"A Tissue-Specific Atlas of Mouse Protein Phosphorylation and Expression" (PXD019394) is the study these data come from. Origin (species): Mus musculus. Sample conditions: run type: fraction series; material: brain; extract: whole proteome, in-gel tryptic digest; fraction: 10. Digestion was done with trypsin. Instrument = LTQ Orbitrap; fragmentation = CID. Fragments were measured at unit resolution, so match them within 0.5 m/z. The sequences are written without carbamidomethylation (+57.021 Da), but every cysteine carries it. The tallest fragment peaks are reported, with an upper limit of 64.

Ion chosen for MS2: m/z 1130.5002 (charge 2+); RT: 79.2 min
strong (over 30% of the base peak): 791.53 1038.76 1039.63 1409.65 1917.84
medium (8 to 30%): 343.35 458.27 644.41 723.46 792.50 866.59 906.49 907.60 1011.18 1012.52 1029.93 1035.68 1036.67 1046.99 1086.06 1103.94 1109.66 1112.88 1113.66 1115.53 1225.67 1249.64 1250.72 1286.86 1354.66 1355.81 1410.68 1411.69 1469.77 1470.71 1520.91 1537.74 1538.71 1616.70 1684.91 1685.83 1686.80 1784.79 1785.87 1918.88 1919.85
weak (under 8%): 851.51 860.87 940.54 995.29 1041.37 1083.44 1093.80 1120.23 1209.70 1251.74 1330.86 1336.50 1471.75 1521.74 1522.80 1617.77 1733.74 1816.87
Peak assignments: 343.35 (y3); 458.27 (y4); 644.41 (y6); 791.53 (y7); 906.49 (y8); 1035.68 (y9); 1249.64 (y11); 1409.65 (y12); 1537.74 (y13); 1684.91 (y14); 1038.76 (y17++); 723.46 (b6); 851.51 (b7); 1225.67 (b10); 1354.66 (b11); 1469.77 (b12); 1616.70 (b13); 1917.84 (b16); 1336.50 (b11-H2O); 1685.83 (b14-H2O); 1784.79 (b15-H2O); 792.50 (y7 M+1); 907.60 (y8 M+1); 1036.67 (y9 M+1); 1250.72 (y11 M+1); 1410.68 (y12 M+1); 1470.71 (b12 M+1); 1538.71 (y13 M+1); 1617.77 (b13 M+1); 1918.88 (b16 M+1)
Match: PSPYMFQCITEDFSVDPAR (secure, 99%)
Elemental formula: C100H146N24O32S2 | Theoretical neutral mass: 2258.9976 Da | Mass error: -5.2 ppm | Share of listed intensity explained: 62% | Backbone bonds with an ion: 11 of 18 | Residues the ladder does not order: P1-S2, P3-M5, I9-T10, S14-V15, P17-R19